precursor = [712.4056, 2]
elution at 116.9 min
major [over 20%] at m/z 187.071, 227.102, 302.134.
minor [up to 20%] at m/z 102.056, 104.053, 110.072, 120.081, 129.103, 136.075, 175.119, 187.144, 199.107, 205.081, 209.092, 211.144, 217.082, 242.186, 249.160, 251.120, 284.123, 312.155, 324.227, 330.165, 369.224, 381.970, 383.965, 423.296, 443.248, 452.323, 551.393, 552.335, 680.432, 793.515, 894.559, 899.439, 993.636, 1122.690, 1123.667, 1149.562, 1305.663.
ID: DTIIKPLLVEPEG (confidence 0.99)
Molecular formula: C65H110N14O21
Calculated monoisotopic mass: 1422.7970 Da
Error: -0.2 ppm
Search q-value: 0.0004
Taxon: Bos taurus
Precursor neutral mass: 1422.797 Da
Specificity: one end was not made by the enzyme
Residues whose order the peaks leave open: D1-T2, K5-L8, E12-G13
Explained peaks: y2 at 205.081; y3 at 302.134; b2 at 217.082; b3 at 330.165; b4 at 443.248; b8 at 894.559; b9 at 993.636; b10 at 1122.690; y2-H2O at 187.071; y3-H2O at 284.123; b3-H2O at 312.155; int. EP-CO at 199.107; int. EP-H2O at 209.092; int. PL at 211.144; int. EP at 227.102; int. IK at 242.186; int. PLL at 324.227; int. PLLV at 423.296; int. IIKP at 452.323; int. PLLVE at 552.335; E immonium at 102.056

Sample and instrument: The sample under study is from Homo sapiens. Sample conditions: strain: U2OS; material: cells. Digestion of the proteins employed trypsin. The experiment used Q Exactive as its mass spectrometer.